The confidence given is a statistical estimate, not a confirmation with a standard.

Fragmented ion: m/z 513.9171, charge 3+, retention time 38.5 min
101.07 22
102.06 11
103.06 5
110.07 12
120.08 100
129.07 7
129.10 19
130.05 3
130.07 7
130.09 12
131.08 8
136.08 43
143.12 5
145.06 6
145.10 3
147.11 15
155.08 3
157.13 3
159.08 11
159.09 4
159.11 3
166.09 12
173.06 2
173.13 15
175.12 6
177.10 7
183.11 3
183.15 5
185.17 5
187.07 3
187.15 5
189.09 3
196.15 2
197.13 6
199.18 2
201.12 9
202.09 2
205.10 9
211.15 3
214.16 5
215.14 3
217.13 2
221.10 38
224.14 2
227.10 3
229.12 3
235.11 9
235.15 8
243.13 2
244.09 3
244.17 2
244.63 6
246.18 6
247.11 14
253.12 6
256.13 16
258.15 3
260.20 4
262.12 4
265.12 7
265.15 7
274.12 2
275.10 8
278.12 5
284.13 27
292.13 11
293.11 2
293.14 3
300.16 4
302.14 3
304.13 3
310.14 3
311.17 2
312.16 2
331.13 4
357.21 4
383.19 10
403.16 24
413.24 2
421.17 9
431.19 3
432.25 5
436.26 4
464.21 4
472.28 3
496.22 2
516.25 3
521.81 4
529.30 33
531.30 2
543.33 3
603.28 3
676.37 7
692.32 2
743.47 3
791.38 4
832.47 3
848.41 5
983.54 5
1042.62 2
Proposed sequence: EYQISAGDFPE[+57.0215]VK
Chance of being right: 0.90
Modifications: carbamidomethylation on E11
Chemical formula: C69H102N16O24
Mass error: +2.7 ppm
Bonds covered: 9 of 12
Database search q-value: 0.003
Protein match: EH domain-containing protein 4 (EHD4, Q9H223)
Location: 348-360
Observed mass: 1538.729 Da
Order taken from the database: E1-Y2, I4-A6
Peak assignments:
101.07  imm Q
102.06  a(1)
120.08  imm F
129.10  y(1)-H2O
130.09  y(1)-NH3
136.08  imm Y
147.11  y(1)
244.09  AGD internal
246.18  y(2)
265.12  a(2)
265.15  y(4)^2
275.10  b(2)-H2O
293.11  b(2)
383.19  PE[+57.0215]V internal
403.16  b(3)-H2O
421.17  b(3)
431.19  FPE[+57.0215] internal
432.25  y(3)
516.25  b(4)-H2O
529.30  y(4)
603.28  b(5)-H2O
676.37  y(5)
692.32  b(6)
791.38  y(6)
848.41  y(7)

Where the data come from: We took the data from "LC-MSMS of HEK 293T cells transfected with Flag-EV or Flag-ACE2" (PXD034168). Sample origin: Homo sapiens. Anti-FLAG M2 immunoprecipitation from transfected HEK293T lysates, SDS-PAGE, whole-lane excision, in-gel trypsin digestion; Easy-nLC 1000 nanoLC coupled to Q Exactive, searched with Proteome Discoverer 1.4. Experimental condition: strain: HEK293T; material: cell lysate; genotype: Flag empty vector; treatment: bait: none (Flag empty vector control); extract: anti-FLAG M2 immunoprecipitation, whole gel lane. The digest was prepared with trypsin. Tandem mass spectra were obtained on Q Exactive HF by means of HCD fragmentation.